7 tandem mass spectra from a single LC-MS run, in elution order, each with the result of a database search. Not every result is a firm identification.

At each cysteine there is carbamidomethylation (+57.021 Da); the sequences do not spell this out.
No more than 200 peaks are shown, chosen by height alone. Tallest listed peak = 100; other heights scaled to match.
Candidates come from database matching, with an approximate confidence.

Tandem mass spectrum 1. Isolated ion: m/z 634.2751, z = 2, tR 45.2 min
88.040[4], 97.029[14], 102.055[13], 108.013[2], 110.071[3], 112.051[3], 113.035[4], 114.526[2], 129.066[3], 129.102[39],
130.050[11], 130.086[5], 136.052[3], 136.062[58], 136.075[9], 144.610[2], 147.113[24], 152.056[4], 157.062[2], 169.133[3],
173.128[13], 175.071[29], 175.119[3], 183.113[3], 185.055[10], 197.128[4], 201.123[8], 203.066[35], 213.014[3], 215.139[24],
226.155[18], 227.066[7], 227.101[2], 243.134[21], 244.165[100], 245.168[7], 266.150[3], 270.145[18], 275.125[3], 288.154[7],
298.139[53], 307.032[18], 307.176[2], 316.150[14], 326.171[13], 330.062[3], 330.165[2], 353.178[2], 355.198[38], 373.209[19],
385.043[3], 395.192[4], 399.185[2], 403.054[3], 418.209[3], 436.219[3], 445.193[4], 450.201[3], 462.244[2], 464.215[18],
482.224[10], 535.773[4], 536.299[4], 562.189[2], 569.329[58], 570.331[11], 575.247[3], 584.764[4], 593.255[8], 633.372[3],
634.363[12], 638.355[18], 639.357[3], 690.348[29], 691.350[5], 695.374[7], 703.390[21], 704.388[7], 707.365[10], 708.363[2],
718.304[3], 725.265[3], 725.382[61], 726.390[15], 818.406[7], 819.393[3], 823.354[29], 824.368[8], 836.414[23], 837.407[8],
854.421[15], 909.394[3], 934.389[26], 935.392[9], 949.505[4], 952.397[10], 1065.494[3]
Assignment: DSLESS(ph)PVEPK
Chance of being right: 95%
Calculated monoisotopic mass: 1266.5381 Da
Precursor error: -1.9 ppm
Annotated peaks: {"147.113": "y_1", "244.165": "y_2", "373.209": "y_3", "569.329": "y_5", "823.354": "y_7", "952.397": "y_8", "1065.494": "y_9", "203.066": "b_2", "316.150": "b_3", "445.193": "b_4", "129.102": "y_1-H2O", "130.086": "y_1-NH3", "226.155": "y_2-H2O", "355.198": "y_3-H2O", "638.355": "y_6-H3PO4", "725.382": "y_7-H3PO4", "854.421": "y_8-H3PO4", "934.389": "y_8-H2O", "185.055": "b_2-H2O", "298.139": "b_3-H2O", "88.040": "a_1", "175.071": "a_2", "288.154": "a_3", "169.133": "internal PV-CO", "173.128": "internal SL-CO", "183.113": "internal SL-H2O", "197.128": "internal PV", "201.123": "internal SL", "215.139": "internal LE-CO", "227.101": "internal EP", "243.134": "internal LE", "326.171": "internal PVE", "330.165": "internal SLE", "102.055": "imm(E)", "245.168": "y_2 isotope", "570.331": "y_5 isotope", "639.357": "y_6-H3PO4 isotope", "726.390": "y_7-H3PO4 isotope", "935.392": "y_8-H2O isotope"}

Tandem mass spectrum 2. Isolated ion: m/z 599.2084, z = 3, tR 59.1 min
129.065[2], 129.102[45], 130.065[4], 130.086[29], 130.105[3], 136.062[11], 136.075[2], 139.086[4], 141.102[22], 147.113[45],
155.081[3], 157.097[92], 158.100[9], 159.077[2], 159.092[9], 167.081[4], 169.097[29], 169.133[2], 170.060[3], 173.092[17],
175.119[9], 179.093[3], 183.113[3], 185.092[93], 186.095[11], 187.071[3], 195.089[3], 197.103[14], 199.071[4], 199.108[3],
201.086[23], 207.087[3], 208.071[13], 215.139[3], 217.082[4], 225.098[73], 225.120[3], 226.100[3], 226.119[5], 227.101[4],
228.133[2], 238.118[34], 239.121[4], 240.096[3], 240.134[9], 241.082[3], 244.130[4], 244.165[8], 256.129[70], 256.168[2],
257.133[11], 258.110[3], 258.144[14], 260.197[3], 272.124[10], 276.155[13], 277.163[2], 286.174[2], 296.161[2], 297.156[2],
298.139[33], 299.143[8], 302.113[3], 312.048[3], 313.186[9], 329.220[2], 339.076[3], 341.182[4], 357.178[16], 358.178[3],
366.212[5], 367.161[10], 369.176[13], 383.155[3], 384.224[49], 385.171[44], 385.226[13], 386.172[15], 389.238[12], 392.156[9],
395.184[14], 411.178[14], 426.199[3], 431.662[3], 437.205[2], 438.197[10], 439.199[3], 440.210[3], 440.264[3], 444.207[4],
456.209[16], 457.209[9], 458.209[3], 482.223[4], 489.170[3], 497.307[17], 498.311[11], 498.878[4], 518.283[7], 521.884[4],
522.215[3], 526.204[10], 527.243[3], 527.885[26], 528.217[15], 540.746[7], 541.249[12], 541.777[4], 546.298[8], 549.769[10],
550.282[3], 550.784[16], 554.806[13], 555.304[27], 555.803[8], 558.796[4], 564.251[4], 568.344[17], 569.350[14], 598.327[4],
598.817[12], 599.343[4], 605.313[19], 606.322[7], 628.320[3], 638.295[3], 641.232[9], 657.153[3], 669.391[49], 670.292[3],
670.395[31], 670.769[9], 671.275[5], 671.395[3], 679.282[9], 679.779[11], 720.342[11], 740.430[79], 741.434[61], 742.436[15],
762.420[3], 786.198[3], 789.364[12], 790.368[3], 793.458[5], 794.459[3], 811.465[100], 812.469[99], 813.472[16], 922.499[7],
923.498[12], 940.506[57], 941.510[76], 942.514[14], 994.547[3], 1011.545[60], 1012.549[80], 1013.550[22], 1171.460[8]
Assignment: SHWDDS(ph)TS(ph)DSELEK
Chance of being right: 85%
Also possible: SHWDDST(ph)S(ph)DSELEK (10%)
The fragments leave the site open.
Calculated monoisotopic mass: 1794.6023 Da
Precursor error: +0.6 ppm
Annotated peaks, assuming the first: {"147.113": "y_1", "276.155": "y_2", "389.238": "y_3", "518.283": "y_4", "605.313": "y_5", "720.342": "y_6", "225.098": "b_2", "411.178": "b_3", "526.204": "b_4", "641.232": "b_5", "129.102": "y_1-H2O", "130.086": "y_1-NH3", "258.144": "y_2-H2O", "789.364": "y_7-H3PO4", "395.184": "y_7-H3PO4++", "207.087": "b_2-H2O", "197.103": "a_2", "159.092": "imm(W)", "130.105": "y_1-H2O isotope", "226.100": "b_2 isotope", "606.322": "y_5 isotope", "790.368": "y_7-H3PO4 isotope"}

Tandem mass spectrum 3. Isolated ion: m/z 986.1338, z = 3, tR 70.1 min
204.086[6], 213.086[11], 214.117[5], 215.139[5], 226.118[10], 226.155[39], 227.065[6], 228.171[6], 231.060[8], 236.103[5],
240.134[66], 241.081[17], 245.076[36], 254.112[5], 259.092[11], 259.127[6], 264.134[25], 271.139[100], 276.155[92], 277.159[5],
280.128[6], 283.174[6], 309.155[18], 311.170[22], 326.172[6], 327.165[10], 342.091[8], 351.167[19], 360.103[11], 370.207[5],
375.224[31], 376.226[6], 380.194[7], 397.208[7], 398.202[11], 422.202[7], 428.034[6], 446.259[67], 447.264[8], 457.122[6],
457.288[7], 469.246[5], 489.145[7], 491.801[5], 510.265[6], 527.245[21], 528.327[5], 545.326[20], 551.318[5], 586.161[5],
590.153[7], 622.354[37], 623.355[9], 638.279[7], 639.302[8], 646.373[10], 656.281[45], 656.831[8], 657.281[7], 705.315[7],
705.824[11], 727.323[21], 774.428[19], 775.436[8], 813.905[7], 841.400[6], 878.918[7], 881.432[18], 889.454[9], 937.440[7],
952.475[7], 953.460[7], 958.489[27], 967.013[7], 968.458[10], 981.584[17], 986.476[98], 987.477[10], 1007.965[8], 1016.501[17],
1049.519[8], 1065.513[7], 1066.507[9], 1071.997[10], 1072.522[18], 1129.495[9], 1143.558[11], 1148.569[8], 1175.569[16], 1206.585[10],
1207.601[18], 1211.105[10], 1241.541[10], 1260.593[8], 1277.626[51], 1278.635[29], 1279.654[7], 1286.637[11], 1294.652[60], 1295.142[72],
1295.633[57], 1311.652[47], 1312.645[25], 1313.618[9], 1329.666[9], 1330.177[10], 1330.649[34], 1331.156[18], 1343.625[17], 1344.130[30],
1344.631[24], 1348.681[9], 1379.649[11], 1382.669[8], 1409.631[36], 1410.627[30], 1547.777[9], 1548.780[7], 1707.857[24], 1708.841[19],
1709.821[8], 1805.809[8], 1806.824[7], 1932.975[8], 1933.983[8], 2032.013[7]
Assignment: AQAPAASAEEPKPVEAPAANS(ph)DQTVAVKE
Chance of being right: 99%
Calculated monoisotopic mass: 2955.3863 Da
Precursor error: -2.3 ppm
Annotated peaks: {"276.155": "y_2", "375.224": "y_3", "446.259": "y_4", "545.326": "y_5", "646.373": "y_6", "774.428": "y_7", "889.454": "y_8", "1241.541": "y_11", "1409.631": "y_13", "705.315": "y_13++", "1805.809": "y_17", "1343.625": "y_26++", "271.139": "b_3", "510.265": "b_6", "1547.777": "b_16", "259.127": "y_2-NH3", "958.489": "y_9-H3PO4", "1072.522": "y_10-H3PO4", "1143.558": "y_11-H3PO4", "1311.652": "y_13-H3PO4", "1382.669": "y_14-H3PO4", "1707.857": "y_17-H3PO4", "1932.975": "y_19-H3PO4", "967.013": "y_19-H3PO4++", "1071.997": "y_20-NH3++", "1294.652": "y_26-H3PO4++", "254.112": "b_3-NH3", "351.167": "b_4-NH3", "422.202": "b_5-NH3", "1329.666": "b_14-H2O", "1330.649": "b_14-NH3", "813.905": "b_17-H2O++", "953.460": "parent-H3PO4+++", "226.155": "internal PK", "228.171": "internal VK", "240.134": "internal APA", "241.081": "internal EE-H2O", "259.092": "internal EE", "311.170": "internal APAA", "326.172": "internal PVE", "327.165": "internal PAAS", "397.208": "internal PVEA", "398.202": "internal PAASA", "527.245": "internal PAASAE", "551.318": "internal PKPVE", "622.354": "internal PKPVEA", "277.159": "y_2 isotope", "376.226": "y_3 isotope", "447.264": "y_4 isotope", "623.355": "internal PKPVEA isotope", "775.436": "y_7 isotope", "1312.645": "y_13-H3PO4 isotope", "1344.130": "y_26++ isotope", "1344.631": "y_26++ 2nd isotope", "1410.627": "y_13 isotope", "1548.780": "b_16 isotope", "1806.824": "y_17 isotope", "1933.983": "y_19-H3PO4 isotope"}

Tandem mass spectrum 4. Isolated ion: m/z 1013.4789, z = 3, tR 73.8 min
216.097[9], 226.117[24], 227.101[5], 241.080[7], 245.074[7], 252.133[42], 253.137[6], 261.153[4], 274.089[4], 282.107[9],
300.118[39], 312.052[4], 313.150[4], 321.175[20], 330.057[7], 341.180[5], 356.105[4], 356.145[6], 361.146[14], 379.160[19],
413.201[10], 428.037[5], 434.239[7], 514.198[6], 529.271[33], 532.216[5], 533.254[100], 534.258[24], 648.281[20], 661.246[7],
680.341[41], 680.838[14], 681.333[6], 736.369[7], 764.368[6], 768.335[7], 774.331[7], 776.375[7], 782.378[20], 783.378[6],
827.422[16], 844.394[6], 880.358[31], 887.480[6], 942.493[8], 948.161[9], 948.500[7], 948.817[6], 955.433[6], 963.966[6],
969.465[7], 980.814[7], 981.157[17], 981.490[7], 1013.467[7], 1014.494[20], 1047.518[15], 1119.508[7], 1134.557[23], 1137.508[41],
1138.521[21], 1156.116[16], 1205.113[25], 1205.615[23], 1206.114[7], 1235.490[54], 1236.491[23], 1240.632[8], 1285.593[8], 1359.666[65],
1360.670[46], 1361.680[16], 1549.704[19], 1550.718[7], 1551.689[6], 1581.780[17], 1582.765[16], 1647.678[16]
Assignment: T(ph)PALS(ph)PQRPLTTQQPQSGTLKDPDSSK
Chance of being right: 90%
Calculated monoisotopic mass: 3037.4159 Da
Precursor error: -0.3 ppm
Annotated peaks: {"321.175": "y_3", "533.254": "y_5", "648.281": "y_6", "776.375": "y_7", "1047.518": "y_10", "1134.557": "y_11", "1359.666": "y_13", "680.341": "y_13++", "1205.113": "y_22++", "1551.689": "b_13", "252.133": "b_3-H3PO4", "532.216": "b_5-H3PO4", "1581.780": "b_14-H3PO4", "980.814": "parent-H3PO4+++", "282.107": "internal PDS-H2O", "300.118": "internal PDS", "313.150": "internal PQS", "341.180": "internal KDP", "253.137": "b_3-H3PO4 isotope", "534.258": "y_5 isotope", "680.838": "y_13++ isotope", "981.157": "parent-H3PO4+++ isotope", "981.490": "parent-H3PO4+++ 2nd isotope", "1205.615": "y_22++ isotope", "1206.114": "y_22++ 2nd isotope", "1360.670": "y_13 isotope", "1361.680": "y_13 2nd isotope"}

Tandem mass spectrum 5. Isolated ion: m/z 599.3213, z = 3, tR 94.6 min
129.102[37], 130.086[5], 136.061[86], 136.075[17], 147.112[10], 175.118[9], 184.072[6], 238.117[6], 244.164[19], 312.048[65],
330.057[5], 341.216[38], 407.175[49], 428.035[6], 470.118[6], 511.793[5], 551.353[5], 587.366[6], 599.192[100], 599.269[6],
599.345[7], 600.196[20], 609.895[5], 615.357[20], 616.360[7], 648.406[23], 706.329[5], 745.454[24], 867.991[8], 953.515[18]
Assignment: LTRPFPTGT(ph)PPPLPPK
Chance of being right: 65%
Also possible: LTRPFPT(ph)GTPPPLPPK (25%)
The fragments leave the site open.
Annotated peaks, assuming the first: {"147.112": "y_1", "244.164": "y_2", "341.216": "y_3", "551.353": "y_5", "648.406": "y_6", "745.454": "y_7", "615.357": "b_5", "129.102": "y_1-H2O", "130.086": "y_1-NH3", "953.515": "b_9-H3PO4", "587.366": "a_5", "616.360": "b_5 isotope"}

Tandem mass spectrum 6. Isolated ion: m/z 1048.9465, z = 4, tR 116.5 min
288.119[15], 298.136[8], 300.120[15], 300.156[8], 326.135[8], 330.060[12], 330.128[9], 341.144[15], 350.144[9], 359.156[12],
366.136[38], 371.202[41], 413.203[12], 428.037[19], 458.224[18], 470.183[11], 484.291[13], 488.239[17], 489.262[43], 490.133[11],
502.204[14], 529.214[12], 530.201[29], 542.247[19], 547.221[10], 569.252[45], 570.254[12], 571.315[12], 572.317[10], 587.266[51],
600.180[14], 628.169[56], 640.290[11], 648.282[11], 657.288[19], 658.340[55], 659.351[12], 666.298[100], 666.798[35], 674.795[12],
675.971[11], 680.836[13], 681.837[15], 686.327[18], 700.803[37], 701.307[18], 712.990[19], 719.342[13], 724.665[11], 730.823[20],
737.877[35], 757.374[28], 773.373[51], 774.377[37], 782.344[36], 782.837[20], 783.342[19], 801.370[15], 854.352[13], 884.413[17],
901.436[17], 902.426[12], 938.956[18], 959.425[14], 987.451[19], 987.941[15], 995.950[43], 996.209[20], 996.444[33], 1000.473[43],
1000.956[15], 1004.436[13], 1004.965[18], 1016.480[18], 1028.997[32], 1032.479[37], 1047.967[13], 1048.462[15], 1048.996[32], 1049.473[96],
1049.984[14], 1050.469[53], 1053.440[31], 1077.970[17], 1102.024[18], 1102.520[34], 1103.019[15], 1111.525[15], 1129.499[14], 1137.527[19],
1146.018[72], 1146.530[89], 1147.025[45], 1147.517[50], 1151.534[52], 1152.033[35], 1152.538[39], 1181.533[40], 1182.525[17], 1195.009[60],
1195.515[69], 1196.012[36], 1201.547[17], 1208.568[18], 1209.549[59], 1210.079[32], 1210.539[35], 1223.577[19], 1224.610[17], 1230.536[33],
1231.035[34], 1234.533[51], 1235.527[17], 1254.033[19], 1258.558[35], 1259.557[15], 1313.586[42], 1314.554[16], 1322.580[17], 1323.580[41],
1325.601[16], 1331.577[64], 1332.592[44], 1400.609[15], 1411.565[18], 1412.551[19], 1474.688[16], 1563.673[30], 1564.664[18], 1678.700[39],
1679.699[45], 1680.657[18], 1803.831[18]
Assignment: QS(ph)PDHPTVGAGVLHITENGPTEVDYS(ph)PSDMQDSSLSHK
Chance of being right: 85%
Also possible: something else (15%)
Calculated monoisotopic mass: 4191.7770 Da
Precursor error: -4.8 ppm
Annotated peaks: {"371.202": "y_3", "484.291": "y_4", "571.315": "y_5", "658.340": "y_6", "773.373": "y_7", "901.436": "y_8", "1032.479": "y_9", "1234.533": "y_11", "1331.577": "y_12", "666.298": "y_12++", "1053.440": "y_18++", "995.950": "b_19++", "884.413": "y_8-NH3", "1129.499": "y_10-H2O", "1313.586": "y_12-H2O", "1314.554": "y_12-NH3", "657.288": "y_12-H2O++", "1400.609": "y_13-H3PO4", "700.803": "y_13-H3PO4++", "1563.673": "y_14-H3PO4", "782.344": "y_14-H3PO4++", "1678.700": "y_15-H3PO4", "1004.436": "y_18-H3PO4++", "490.133": "b_4-H2O", "547.221": "b_5-H3PO4", "628.169": "b_5-NH3", "1322.580": "b_13-NH3", "987.451": "b_19-NH3++", "300.120": "internal PSD", "350.144": "internal PDH", "458.224": "internal ITEN", "542.247": "internal PTEVD", "666.798": "y_12++ isotope", "701.307": "y_13-H3PO4++ isotope", "774.377": "y_7 isotope", "996.444": "b_19++ isotope", "1235.527": "y_11 isotope", "1332.592": "y_12 isotope", "1564.664": "y_14-H3PO4 isotope", "1679.699": "y_15-H3PO4 isotope"}

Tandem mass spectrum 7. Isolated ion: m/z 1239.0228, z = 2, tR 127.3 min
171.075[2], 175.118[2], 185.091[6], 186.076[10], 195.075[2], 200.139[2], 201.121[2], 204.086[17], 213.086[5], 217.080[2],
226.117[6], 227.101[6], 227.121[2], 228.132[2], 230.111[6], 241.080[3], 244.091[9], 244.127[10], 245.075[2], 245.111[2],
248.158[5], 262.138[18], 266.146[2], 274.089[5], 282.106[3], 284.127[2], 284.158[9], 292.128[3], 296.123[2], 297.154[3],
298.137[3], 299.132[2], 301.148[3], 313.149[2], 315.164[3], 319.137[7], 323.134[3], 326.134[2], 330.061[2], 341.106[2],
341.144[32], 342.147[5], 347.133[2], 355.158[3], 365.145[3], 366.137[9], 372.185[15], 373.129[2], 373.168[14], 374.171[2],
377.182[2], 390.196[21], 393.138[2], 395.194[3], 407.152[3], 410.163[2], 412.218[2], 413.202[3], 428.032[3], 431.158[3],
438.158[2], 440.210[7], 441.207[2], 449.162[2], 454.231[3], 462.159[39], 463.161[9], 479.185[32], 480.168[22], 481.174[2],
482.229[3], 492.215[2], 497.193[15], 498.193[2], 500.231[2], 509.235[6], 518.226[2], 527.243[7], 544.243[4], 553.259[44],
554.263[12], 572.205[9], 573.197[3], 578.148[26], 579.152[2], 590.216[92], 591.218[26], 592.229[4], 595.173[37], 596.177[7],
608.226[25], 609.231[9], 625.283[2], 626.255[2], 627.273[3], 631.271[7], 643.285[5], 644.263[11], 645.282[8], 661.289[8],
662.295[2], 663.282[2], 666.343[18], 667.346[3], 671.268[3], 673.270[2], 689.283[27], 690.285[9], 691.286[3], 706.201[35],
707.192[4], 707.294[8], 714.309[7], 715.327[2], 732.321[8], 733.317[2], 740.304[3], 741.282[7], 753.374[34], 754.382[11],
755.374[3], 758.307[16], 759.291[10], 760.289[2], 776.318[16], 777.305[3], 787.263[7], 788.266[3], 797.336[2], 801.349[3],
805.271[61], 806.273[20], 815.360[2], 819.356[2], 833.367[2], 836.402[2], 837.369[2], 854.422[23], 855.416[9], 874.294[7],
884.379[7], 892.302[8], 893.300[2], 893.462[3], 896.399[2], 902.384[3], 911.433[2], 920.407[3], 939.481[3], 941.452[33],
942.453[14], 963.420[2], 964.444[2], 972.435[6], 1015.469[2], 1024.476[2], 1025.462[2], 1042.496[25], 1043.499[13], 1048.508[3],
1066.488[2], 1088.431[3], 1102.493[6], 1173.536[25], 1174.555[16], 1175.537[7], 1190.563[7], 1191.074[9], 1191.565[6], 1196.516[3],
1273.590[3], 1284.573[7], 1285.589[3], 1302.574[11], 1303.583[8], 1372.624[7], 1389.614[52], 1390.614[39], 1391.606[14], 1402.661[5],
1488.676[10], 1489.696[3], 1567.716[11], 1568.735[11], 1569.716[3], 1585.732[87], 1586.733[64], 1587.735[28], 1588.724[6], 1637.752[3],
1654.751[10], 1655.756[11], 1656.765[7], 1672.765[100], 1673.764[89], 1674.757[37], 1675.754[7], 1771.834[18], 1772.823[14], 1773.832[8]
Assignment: (pyro)-QSS(ph)PDQVSPVSEMTSTSLYQDK
Chance of being right: 80%
Also possible: (pyro)-QS(ph)SPDQVSPVSEMTSTSLYQDK (15%)
The fragments leave the site open.
Annotated peaks, assuming the first: {"262.138": "y_2", "390.196": "y_3", "553.259": "y_4", "666.343": "y_5", "753.374": "y_6", "854.422": "y_7", "941.452": "y_8", "1042.496": "y_9", "1173.536": "y_10", "1302.574": "y_11", "1389.614": "y_12", "1488.676": "y_13", "1585.732": "y_14", "1672.765": "y_15", "1771.834": "y_16", "578.148": "b_5", "706.201": "b_6", "805.271": "b_7", "892.302": "b_8", "1088.431": "b_10", "244.127": "y_2-H2O", "245.111": "y_2-NH3", "372.185": "y_3-H2O", "373.168": "y_3-NH3", "836.402": "y_7-H2O", "1025.462": "y_9-NH3", "1284.573": "y_11-H2O", "643.285": "y_11-NH3++", "1567.716": "y_14-H2O", "1654.751": "y_15-H2O", "365.145": "b_4-H3PO4", "480.168": "b_5-H3PO4", "608.226": "b_6-H3PO4", "707.294": "b_7-H3PO4", "787.263": "b_7-H2O", "874.294": "b_8-H2O", "171.075": "a_2", "185.091": "internal SP", "200.139": "internal QV-CO", "201.121": "internal SL", "213.086": "internal PD", "217.080": "internal SE", "228.132": "internal QV", "244.091": "internal DQ", "266.146": "internal VSP-H2O", "284.158": "internal VSP", "292.128": "internal YQ", "297.154": "internal QVS-H2O", "315.164": "internal QVS", "341.144": "internal PDQ", "407.152": "internal YQD", "412.218": "internal QVSP", "413.202": "internal PVSE", "440.210": "internal PDQV", "527.243": "internal PDQVS", "544.243": "internal PVSEM", "342.147": "internal PDQ isotope", "374.171": "y_3-NH3 isotope", "481.174": "b_5-H3PO4 isotope", "554.263": "y_4 isotope", "579.152": "b_5 isotope", "609.231": "b_6-H3PO4 isotope", "667.346": "y_5 isotope", "754.382": "y_6 isotope", "788.266": "b_7-H2O isotope", "806.273": "b_7 isotope", "893.300": "b_8 isotope", "942.453": "y_8 isotope", "1043.499": "y_9 isotope", "1303.583": "y_11 isotope", "1390.614": "y_12 isotope", "1391.606": "y_12 2nd isotope", "1586.733": "y_14 isotope", "1587.735": "y_14 2nd isotope", "1655.756": "y_15-H2O isotope", "1656.765": "y_15-H2O 2nd isotope", "1673.764": "y_15 isotope", "1674.757": "y_15 2nd isotope", "1675.754": "y_15 3rd isotope", "1772.823": "y_16 isotope", "1773.832": "y_16 2nd isotope"}

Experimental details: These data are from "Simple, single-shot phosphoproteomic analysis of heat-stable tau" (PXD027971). Species listed for the study: Macaca mulatta and Rattus norvegicus. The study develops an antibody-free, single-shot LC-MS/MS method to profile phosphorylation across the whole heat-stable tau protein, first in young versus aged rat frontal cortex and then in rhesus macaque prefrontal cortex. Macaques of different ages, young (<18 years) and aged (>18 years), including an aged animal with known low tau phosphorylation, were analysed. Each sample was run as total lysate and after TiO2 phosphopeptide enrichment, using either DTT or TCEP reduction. The sample: material: dorsolateral prefrontal cortex; time: 7 years of age; age group: young; extract: heat-stable fraction, TiO2 phosphopeptide enrichment. Protease: trypsin. The mass spectrometer was Q Exactive.